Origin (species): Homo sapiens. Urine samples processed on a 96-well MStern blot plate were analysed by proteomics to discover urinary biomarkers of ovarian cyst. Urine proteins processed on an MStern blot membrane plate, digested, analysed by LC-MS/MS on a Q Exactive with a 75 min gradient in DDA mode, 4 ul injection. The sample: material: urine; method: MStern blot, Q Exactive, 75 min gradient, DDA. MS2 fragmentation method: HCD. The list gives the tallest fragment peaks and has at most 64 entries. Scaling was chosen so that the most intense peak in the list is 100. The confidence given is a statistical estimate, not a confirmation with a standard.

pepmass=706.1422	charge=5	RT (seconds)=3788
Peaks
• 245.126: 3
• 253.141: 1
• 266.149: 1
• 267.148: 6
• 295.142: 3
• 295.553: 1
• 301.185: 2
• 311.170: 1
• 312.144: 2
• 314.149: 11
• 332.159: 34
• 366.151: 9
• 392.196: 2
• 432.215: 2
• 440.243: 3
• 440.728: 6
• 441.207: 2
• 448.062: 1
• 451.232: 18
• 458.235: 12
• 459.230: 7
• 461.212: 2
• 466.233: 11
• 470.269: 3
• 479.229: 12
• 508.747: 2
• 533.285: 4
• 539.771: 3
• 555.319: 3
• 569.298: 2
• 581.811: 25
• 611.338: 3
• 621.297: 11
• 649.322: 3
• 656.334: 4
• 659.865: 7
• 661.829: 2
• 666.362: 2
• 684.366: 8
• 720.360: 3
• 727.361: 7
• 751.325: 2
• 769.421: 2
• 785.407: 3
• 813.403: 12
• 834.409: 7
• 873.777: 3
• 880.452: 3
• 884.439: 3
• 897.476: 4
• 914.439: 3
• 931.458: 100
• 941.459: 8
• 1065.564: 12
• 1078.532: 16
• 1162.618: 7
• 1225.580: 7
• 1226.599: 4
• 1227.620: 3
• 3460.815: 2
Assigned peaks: y4 at 458.235, y5 +Y at 621.297, y6 +V at 720.360, y7 +N at 834.409, y8 +P at 931.458, y8²⁺ at 466.233, y9 +F at 1078.532, y9²⁺ at 539.771, y10 +F at 1225.580, y11²⁺ +P at 661.829, b4 at 533.285, b4²⁺ at 267.148, y4-NH3 at 441.207, y8-NH3 at 914.439, y15-H2O²⁺ at 880.452, b2-H2O at 253.141, PF internal at 245.126, FF internal at 295.142, PNV internal at 311.170, SPF-H2O internal at 314.149, SPF internal at 332.159, PFF internal at 392.196, SPFF internal at 479.229
ID: [Carbamyl]-RAVYQVAC[Carbamidomethyl]GDELTGEGVIRSPFFPNVYPGER
Conf.: probable
PTMs: carbamylation on the N-terminus and carbamidomethylation on C8
Elemental formula: C156H236N44O48S
Calculated monoisotopic mass: 3525.7099 Da
Precursor mass error: -10.0 ppm
Intensity explained: 58%
Protein match: Cubilin (CUBN, O60494)
Location: 810-840
Residues whose order the peaks leave open: R1-Y4, Q5-S20, P28-R31